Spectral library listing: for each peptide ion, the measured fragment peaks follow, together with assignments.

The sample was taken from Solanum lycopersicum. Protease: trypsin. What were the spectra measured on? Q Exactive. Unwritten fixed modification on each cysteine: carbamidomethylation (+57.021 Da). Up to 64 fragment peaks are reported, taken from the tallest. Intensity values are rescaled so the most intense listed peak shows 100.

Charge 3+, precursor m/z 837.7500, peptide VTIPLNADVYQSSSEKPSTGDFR
[110.072, 8]
[129.102, 27]
[130.086, 7]
[136.076, 45] [imm Y]
[169.133, 8]
[173.129, 21] [a2]
[175.119, 11] [y1]
[183.113, 50] [b2-H2O]
[183.149, 70] [IP-CO internal]
[186.087, 8] [NA internal]
[187.144, 12]
[201.123, 41] [b2]
[211.145, 43] [IP internal]
[240.134, 6]
[245.077, 10]
[245.114, 19]
[262.140, 6]
[296.197, 25] [b3-H2O]
[301.115, 7] [NAD internal]
[322.188, 100] [y2]
[325.189, 27] [PLN internal]
[408.141, 8]
[511.253, 31] [PLNAD internal]
[522.259, 22]
[582.355, 22]
[610.317, 8] [PLNADV internal]
[733.351, 12] [y20+++]
[733.688, 24] [y20+++ isotope]
[778.483, 11]
[779.367, 95] [y7]
[794.867, 13] [y14++]
[795.367, 27]
[844.389, 7]
[901.915, 21] [y16++]
[907.464, 9] [y8]
[937.432, 8] [y17++]
[939.427, 8]
[955.475, 8]
[994.450, 50] [y18++]
[1036.503, 8] [y9]
[1050.995, 12] [y19++]
[1099.523, 82] [y20++]
[1123.546, 12] [y10]
[1154.535, 29]
[1155.554, 7]
[1210.569, 13] [y11]
[1297.605, 31] [y12]
[1425.660, 12] [y13]
[1588.704, 21]
[1589.726, 23]
[1802.823, 9] [y16]
[1876.846, 8]
Confidence: very high

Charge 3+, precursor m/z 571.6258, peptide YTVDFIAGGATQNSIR
[120.081, 92] [imm F]
[129.102, 39]
[136.076, 100] [imm Y]
[159.091, 9]
[173.130, 9] [TV-CO internal]
[175.119, 44] [y1]
[186.087, 14] [AGG internal]
[192.102, 15]
[201.123, 14] [TV internal]
[230.114, 12] [TQ internal]
[235.107, 13]
[237.123, 18] [a2]
[247.107, 12] [b2-H2O]
[362.173, 11] [VDF internal]
[435.219, 10]
[479.214, 10] [b4]
[489.279, 49] [y4]
[600.304, 11] [y5-NH3]
[617.335, 46] [y5]
[718.386, 62] [y6]
[789.419, 11] [y7]
[885.451, 16] [y9-H2O]
[903.466, 45] [y9]
[956.492, 18] [y10-H2O]
[974.504, 56] [y10]
Confidence: very high

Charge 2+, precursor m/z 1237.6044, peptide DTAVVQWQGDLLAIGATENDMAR
[175.119, 7] [y1]
[199.071, 6] [b2-H2O]
[270.109, 29] [b3-H2O]
[288.119, 40] [b3]
[359.190, 5] [a4]
[371.234, 5]
[377.197, 9] [y3]
[387.187, 47] [b4]
[411.646, 5]
[486.261, 9] [b5]
[800.397, 17] [b7]
[964.414, 100] [y9]
[1077.510, 45] [y10]
[1148.542, 53] [y11]
[1261.627, 26] [y12]
[1374.706, 22] [y13]
[1546.745, 44] [y15]
[1674.810, 26] [y16]
[1860.894, 27] [y17]
[1988.948, 7] [y18]
Confidence: very high

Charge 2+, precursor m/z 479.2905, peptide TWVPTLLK
[129.066, 39]
[129.102, 27] [y1-H2O]
[130.065, 11]
[130.086, 19] [y1-NH3]
[132.081, 27]
[141.102, 11]
[147.113, 39] [y1]
[155.118, 12]
[159.092, 13] [imm W]
[169.097, 7]
[181.097, 13]
[183.113, 17]
[186.124, 27]
[187.087, 36]
[199.108, 19]
[199.181, 7]
[200.139, 60]
[201.124, 12]
[211.108, 7]
[214.118, 14]
[215.139, 8]
[227.103, 11]
[228.134, 8]
[229.119, 8]
[242.187, 6] [y2-H2O]
[245.077, 12]
[258.161, 6]
[260.139, 100] [a2]
[260.197, 45] [y2]
[270.123, 5] [b2-H2O]
[288.134, 73] [b2]
[294.181, 24] [PTL-H2O internal]
[298.177, 8] [VPT internal]
[312.191, 34] [PTL internal]
[323.124, 5]
[340.151, 7]
[358.162, 30]
[373.281, 23] [y3]
[383.266, 7]
[393.251, 5]
[397.282, 10]
[411.260, 11] [VPTL internal]
[423.214, 6]
[425.281, 15]
[438.151, 5]
[443.246, 4]
[453.234, 5]
[462.258, 6]
[471.246, 9]
[474.328, 6] [y4]
[486.365, 6]
[496.351, 8]
[496.837, 3]
[516.297, 5]
[517.298, 7]
[524.348, 5]
[551.235, 6]
[553.371, 6] [y5-H2O]
[571.382, 74] [y5]
[601.392, 15]
[670.450, 52] [y6]
[712.425, 8]
[730.434, 25]
[853.505, 6]
Confidence: very high